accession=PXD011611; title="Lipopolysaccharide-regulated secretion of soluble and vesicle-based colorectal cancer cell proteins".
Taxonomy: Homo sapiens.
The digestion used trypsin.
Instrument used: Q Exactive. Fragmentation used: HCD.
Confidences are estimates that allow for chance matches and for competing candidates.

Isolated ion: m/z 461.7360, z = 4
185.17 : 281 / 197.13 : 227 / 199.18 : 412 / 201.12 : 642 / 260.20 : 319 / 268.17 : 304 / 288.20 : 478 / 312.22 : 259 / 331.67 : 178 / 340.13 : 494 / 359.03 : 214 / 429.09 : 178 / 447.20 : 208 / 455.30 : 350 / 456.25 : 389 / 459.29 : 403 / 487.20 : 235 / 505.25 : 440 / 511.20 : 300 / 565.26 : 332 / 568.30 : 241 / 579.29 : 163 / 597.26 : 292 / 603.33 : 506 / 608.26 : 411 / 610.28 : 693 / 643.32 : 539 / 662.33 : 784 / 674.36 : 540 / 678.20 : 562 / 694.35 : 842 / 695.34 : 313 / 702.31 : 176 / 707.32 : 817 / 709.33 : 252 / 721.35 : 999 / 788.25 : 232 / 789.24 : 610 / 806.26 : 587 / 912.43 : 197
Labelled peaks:
y4 511.20
y6 +PV 707.32
y10++ 597.26
b4 455.30
y4-CH4SO 447.20
y6-CH4SO 643.32
b5-NH3++ 268.17
a2 185.17
Possible peptides:
1. VIKNPVSDHFPVGC(cam)M(ox)K: 90%
Formula: C81H130N22O23S2
Monoisotopic mass: 1842.9121 Da
Bonds covered: 4 of 15
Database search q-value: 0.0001
Species: Homo sapiens
Measured neutral mass: 1842.915 Da